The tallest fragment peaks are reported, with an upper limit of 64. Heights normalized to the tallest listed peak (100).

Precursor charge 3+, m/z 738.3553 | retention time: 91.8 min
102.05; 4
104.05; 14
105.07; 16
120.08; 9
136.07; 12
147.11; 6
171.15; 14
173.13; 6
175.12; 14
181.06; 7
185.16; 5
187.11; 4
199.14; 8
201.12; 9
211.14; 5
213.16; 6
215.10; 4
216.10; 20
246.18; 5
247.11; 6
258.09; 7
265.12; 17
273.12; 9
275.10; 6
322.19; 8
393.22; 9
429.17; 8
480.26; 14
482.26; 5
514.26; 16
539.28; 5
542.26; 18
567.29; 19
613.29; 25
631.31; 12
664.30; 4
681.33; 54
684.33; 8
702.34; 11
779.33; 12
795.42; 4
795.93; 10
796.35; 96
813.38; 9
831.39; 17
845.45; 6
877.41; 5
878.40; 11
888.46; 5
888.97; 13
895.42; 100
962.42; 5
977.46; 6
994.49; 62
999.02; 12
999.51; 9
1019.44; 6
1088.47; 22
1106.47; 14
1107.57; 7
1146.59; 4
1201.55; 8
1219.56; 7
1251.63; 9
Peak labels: 175.12 y(1); 322.19 y(2); 393.22 y(3); 480.26 y(4); 567.29 y(5); 681.33 y(6); 796.35 y(7); 895.42 y(8); 994.49 y(9); 1107.57 y(10); 1251.63 y(12); 631.31 b(6); 702.34 b(7); 831.39 b(8); 962.42 b(9); 1019.44 b(10); 1106.47 b(11); 1219.56 b(12); 664.30 y(6)-17; 779.33 y(7)-17; 877.41 y(8)-18; 878.40 y(8)-17; 977.46 y(9)-17; 275.10 b(2)-18; 429.17 b(4)-18; 542.26 b(5)-18; 613.29 b(6)-18; 684.33 b(7)-18; 813.38 b(8)-18; 1088.47 b(11)-18; 1201.55 b(12)-18; 102.05 a(1); 265.12 a(2); 171.15 internal-VV-28; 173.13 internal-SI-28; 185.16 internal-IV-28; 187.11 internal-VD-28; 199.14 internal-VV; 201.12 internal-SI; 211.14 internal-PL; 213.16 internal-IV; 215.10 internal-VD; 482.26 internal-PLAAE; 104.05 imm. M; 120.08 imm. F; 136.07 imm. Y
Match: EYGPLAAEMGSIVVDNSSAFR
Confidence: firm, 99%
Molecular formula: C96H149N25O33S
Monoisotopic mass: 2212.0470 Da
Precursor mass error: -1.3 ppm
Explained intensity: 82%
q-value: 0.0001
Stretches of unproven order: E1-A6

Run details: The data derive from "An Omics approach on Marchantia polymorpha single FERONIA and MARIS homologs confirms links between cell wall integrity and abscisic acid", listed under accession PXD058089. Sampled organism(s): Marchantia polymorpha. The sample: run type: fraction series; material: thallus with rhizoids; pooled conditions: Tak-1, Tak-2, Mpfer-1, Mpmri-1; extract: strong cation exchange fractionation; fraction: SCX fraction 7. Enzyme: trypsin. Instrument used: Q Exactive Plus. Fragmentation used: HCD.